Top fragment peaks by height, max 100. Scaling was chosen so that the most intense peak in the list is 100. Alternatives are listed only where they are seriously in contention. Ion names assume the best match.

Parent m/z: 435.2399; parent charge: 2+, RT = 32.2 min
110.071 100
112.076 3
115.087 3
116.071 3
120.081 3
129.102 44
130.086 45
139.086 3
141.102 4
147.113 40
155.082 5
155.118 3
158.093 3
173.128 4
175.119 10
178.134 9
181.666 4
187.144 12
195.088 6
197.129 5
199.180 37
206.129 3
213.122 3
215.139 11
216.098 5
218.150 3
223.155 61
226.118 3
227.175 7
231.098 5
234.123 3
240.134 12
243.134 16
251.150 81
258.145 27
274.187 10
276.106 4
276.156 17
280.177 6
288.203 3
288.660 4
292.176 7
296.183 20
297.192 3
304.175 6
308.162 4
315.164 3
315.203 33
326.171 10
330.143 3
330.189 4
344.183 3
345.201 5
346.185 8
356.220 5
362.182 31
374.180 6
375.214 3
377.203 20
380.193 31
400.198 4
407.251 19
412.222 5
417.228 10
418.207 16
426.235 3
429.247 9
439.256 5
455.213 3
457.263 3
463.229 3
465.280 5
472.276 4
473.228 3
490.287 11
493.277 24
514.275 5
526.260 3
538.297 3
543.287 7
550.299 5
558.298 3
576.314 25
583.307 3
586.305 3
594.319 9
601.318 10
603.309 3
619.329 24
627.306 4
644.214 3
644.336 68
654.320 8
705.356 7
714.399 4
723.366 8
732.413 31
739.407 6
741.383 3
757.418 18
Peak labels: y1 (147.113), y2 (276.156), y3 (377.203), y4 (490.287), y5 (619.329), y6 (732.413), b2 (251.150), b3 (380.193), b4 (493.277), b5 (594.319), b6 (723.366), y1-H2O (129.102), y1-NH3 (130.086), y2-H2O (258.145), y4-H2O (472.276), y5-H2O (601.318), y6-H2O (714.399), b5-H2O (576.314), b5-H2O++ (288.660), b6-H2O (705.356), a2 (223.155), a4 (465.280), precursor-H2O++ (426.235), internal LT-CO (187.144), internal LT-H2O (197.129), internal LT (215.139), internal TE (231.098), internal LE (243.134), internal ELT-H2O (326.171), internal ELT (344.183), internal LEL (356.220), internal LELT (457.263), internal ELTE (473.228), Imm-H (110.071)
First choice: HLELTEK [99%]
Mods: none | Molecular formula: C38H64N10O13 | Theoretical neutral mass: 868.4654 Da | Error: -0.2 ppm | Matched intensity: 58% | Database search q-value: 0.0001 | Organism: Mycobacterium tuberculosis | Observed mass: 868.465 Da | Order not shown by the fragments: none
Probable second peptide in the scan: LLTNNPAK, charge 2, m/z 435.76; its peaks: y2 (218.150), b2 (227.175), y3 (315.203), y4 (429.247), y5 (543.287), y6 (644.336), y7 (757.418)

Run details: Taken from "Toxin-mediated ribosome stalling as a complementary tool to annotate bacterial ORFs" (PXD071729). Sample source (organism): Mycobacterium tuberculosis H37Rv. Digestion was done with trypsin. The instrument used was Orbitrap Eclipse.